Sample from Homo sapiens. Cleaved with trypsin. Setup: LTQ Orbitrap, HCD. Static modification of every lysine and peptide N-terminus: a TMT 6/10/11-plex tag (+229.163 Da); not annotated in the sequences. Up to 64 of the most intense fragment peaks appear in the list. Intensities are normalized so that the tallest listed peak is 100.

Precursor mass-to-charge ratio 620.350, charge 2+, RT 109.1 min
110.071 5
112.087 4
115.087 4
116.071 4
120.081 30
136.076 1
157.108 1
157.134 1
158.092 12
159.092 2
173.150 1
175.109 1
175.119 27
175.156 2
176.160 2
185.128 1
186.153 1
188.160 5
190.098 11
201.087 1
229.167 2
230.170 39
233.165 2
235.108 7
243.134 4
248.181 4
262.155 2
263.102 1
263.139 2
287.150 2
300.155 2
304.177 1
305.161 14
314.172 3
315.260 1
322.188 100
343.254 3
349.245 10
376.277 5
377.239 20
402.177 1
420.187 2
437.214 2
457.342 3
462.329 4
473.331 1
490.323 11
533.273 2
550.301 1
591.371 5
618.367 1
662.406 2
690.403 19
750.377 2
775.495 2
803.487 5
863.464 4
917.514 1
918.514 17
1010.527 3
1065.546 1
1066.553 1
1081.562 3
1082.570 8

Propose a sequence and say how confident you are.
FLEALDFR
Match probability: 0.99

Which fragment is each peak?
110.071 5 n/a
112.087 4 Imm-R-17
115.087 4 n/a
116.071 4 n/a
120.081 30 Imm-F
136.076 1 n/a
157.108 1 y(1)-18
157.134 1 int. AL-28
158.092 12 y(1)-17
159.092 2 n/a
173.150 1 n/a
175.109 1 n/a
175.119 27 y(1)
175.156 2 n/a
176.160 2 n/a
185.128 1 int. AL
186.153 1 n/a
188.160 5 n/a
190.098 11 n/a
201.087 1 int. EA
229.167 2 n/a
230.170 39 intact tag
233.165 2 n/a
235.108 7 int. DF-28
243.134 4 int. LE
248.181 4 n/a
262.155 2 n/a
263.102 1 int. DF
263.139 2 n/a
287.150 2 n/a
300.155 2 int. ALD
304.177 1 y(2)-18
305.161 14 y(2)-17
314.172 3 int. LEA
315.260 1 n/a
322.188 100 y(2)
343.254 3 n/a
349.245 10 a(1)
376.277 5 n/a
377.239 20 b(1)
402.177 1 n/a
420.187 2 y(3)-17
437.214 2 y(3)
457.342 3 n/a
462.329 4 a(2)
473.331 1 n/a
490.323 11 b(2)
533.273 2 y(4)-17
550.301 1 y(4)
591.371 5 a(3)
618.367 1 n/a
662.406 2 a(4)
690.403 19 b(4)
750.377 2 y(6)
775.495 2 a(5)
803.487 5 b(5)
863.464 4 y(7)
917.514 1 n/a
918.514 17 b(6)
1010.527 3 n/a
1065.546 1 n/a
1066.553 1 n/a
1081.562 3 n/a
1082.570 8 n/a

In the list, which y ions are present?
y1, y2, y3, y4, y6 and y7.